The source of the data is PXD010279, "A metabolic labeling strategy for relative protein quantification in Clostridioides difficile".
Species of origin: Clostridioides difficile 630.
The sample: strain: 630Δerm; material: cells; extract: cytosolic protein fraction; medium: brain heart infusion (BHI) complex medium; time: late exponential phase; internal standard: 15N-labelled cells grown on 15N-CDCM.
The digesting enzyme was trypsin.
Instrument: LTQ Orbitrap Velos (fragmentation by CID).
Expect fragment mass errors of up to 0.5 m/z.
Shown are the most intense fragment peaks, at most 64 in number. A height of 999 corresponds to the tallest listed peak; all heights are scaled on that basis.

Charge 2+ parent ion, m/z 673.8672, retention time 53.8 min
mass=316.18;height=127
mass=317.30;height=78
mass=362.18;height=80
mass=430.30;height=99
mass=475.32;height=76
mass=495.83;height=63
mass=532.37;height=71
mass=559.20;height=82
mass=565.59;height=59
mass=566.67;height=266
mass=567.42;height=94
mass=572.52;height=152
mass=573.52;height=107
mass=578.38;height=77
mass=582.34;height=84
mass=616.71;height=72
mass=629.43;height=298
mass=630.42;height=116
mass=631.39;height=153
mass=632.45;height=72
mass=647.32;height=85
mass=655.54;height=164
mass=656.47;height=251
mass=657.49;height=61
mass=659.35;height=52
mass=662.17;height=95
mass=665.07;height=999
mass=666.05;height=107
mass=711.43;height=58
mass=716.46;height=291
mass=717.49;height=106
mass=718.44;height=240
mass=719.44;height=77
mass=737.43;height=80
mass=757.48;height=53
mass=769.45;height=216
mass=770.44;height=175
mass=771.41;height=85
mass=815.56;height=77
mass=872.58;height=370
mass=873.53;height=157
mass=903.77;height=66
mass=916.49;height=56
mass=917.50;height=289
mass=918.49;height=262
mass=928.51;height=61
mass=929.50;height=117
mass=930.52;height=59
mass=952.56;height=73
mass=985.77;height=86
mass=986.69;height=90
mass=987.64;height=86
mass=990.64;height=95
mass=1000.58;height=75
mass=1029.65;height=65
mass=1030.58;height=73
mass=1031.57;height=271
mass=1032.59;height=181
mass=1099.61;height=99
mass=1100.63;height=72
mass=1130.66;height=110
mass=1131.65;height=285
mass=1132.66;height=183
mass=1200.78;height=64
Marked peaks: {"b3": 362.18, "b5": 532.37, "y6": 572.52, "y7": 629.43, "y7 M+1": 630.42, "b6": 631.39, "b6 M+1": 632.45, "parent-H2O(2+)": 665.07, "y8": 716.46, "y8 M+1": 717.49, "b7": 718.44, "b7 M+1": 719.44, "b8-H2O": 757.48, "y9": 815.56, "y10": 872.58, "y10 M+1": 873.53, "b10": 929.50, "b10 M+1": 930.52, "y11": 985.77, "b11": 1000.58, "b12": 1099.61, "b12 M+1": 1100.63, "y12": 1132.66, "b13": 1200.78}
Suggested sequence: DVFIGVSGPGAVTK (near certain)
Modifications: none
Elemental formula: C61H99N15O19
Calculated mass: 1345.7242 Da
Precursor error: -3.2 ppm
Intensity explained: 46%
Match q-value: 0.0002
Protein: NAD-dependent malic enzyme (CD630_10050, Q18AK8)
Position in protein: 259-272
Precursor neutral mass: 1345.720 Da